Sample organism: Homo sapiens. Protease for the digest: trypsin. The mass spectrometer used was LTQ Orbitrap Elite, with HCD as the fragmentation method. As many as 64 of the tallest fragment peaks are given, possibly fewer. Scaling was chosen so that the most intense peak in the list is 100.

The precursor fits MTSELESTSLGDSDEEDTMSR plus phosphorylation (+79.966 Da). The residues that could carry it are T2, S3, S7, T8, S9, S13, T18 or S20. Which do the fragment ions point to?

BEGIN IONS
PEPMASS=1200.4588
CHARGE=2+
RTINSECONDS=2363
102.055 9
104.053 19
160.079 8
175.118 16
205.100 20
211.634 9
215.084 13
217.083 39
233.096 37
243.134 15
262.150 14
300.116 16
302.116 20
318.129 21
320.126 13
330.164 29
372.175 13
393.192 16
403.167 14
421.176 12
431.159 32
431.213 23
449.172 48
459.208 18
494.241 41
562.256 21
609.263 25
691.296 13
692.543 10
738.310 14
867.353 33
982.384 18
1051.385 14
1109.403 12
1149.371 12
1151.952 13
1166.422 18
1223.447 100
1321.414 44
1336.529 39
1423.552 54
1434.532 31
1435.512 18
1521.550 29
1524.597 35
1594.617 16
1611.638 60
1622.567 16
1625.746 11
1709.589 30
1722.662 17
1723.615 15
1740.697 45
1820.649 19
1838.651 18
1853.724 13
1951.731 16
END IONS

Modification site S13, peptide MTSELESTSLGDS(+79.97)DEEDTMSR. Evidence: y9 at 1149.371, y11 at 1321.414 and y12 at 1434.532. Fits S13. Does not fit S9. A modification at S13 accounts for y11 at 1321.414, y12 at 1434.532 and y13 at 1521.550, whereas one at T8 does not. Take y4 at 494.241, y5 at 609.263 and y7 at 867.353: this evidence fits S13 and not T18.

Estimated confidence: 99%
Interpreted peaks: 102.055 [E immonium], 104.053 [M immonium], 175.118 [y1], 205.100 [a2], 215.084 [b2-H2O], 217.083 [int(SE)], 233.096 [b2], 243.134 [int(EL)], 262.150 [y2], 300.116 [int(TSE-H2O)], 302.116 [b3-H2O], 318.129 [int(TSE)], 320.126 [b3], 330.164 [int(SEL)], 372.175 [int(ELE)], 393.192 [y3], 421.176 [a4], 431.159 [b4-H2O], 431.213 [int(TSEL)], 449.172 [b4], 459.208 [int(SELE)], 494.241 [y4], 562.256 [b5], 609.263 [y5], 691.296 [b6], 738.310 [y6], 867.353 [y7], 982.384 [y8], 1051.385 [y9-H3PO4], 1149.371 [y9], 1166.422 [y10-H3PO4], 1223.447 [y11-H3PO4], 1321.414 [y11], 1336.529 [y12-H3PO4], 1423.552 [y13-H3PO4], 1434.532 [y12], 1521.550 [y13], 1524.597 [y14-H3PO4], 1611.638 [y15-H3PO4], 1622.567 [y14], 1709.589 [y15], 1740.697 [y16-H3PO4], 1820.649 [y16-H2O], 1838.651 [y16], 1951.731 [y17]